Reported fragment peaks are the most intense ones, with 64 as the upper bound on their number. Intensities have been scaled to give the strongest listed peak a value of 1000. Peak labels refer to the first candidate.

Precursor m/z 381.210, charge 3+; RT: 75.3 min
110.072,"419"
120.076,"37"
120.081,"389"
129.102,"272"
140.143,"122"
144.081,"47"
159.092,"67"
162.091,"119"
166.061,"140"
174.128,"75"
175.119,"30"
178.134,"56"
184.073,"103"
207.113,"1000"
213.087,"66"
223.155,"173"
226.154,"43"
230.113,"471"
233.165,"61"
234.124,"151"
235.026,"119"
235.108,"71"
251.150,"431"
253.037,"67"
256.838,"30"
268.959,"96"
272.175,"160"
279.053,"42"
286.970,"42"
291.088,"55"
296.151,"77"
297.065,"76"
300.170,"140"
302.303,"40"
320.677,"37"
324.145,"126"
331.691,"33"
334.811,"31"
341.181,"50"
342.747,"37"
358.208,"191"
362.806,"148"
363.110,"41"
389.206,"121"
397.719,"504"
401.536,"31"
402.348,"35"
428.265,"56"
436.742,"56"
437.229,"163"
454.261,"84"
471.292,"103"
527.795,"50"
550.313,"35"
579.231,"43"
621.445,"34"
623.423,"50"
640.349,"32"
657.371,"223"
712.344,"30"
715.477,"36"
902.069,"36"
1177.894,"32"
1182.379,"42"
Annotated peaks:
* 230.113 = y(2)+
* 358.208 = y(3)+
* 471.292 = y(4)+
* 657.371 = y(5)+
* 397.719 = y(6)++
* 454.261 = y(7)++
* 527.795 = y(8)++
* 235.108 = b(2)+
* 213.087 = y(2)-NH3+
* 341.181 = y(3)-NH3+
* 640.349 = y(5)-NH3+
* 320.677 = y(5)-NH3++
* 389.206 = y(6)-NH3++
* 234.124 = b(4)-H2O++
* 207.113 = a(2)+
* 223.155 = int. LH-CO
* 226.154 = int. KP
* 251.150 = int. LH
* 272.175 = int. WI-CO
* 296.151 = int. HW-CO
* 300.170 = int. WI
* 324.145 = int. HW
* 428.265 = int. WIK
* 437.229 = int. LHW
* 550.313 = int. LHWI
* 110.072 = imm(H)
* 120.081 = imm(F)
* 159.092 = imm(W)
Likeliest peptide: SFLHWIKPN, 0.99
Modified residues: none
From protein: Uncharacterized conserved protein (A0A0F7SKE1)
Location: 95-103
Measured neutral mass: 1140.608 Da

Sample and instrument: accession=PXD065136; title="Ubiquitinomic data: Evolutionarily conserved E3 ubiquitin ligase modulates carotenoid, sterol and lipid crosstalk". The analysed material came from Phaffia rhodozyma. Sample conditions: strain: CBS 6938; genotype: wild type; material: cells; time: 12 h culture; extract: K-ε-GG ubiquitin remnant peptide enrichment. Proteins were cut into peptides with trypsin. Mass spectrometer: Q Exactive HF-X. Fragmentation method: HCD.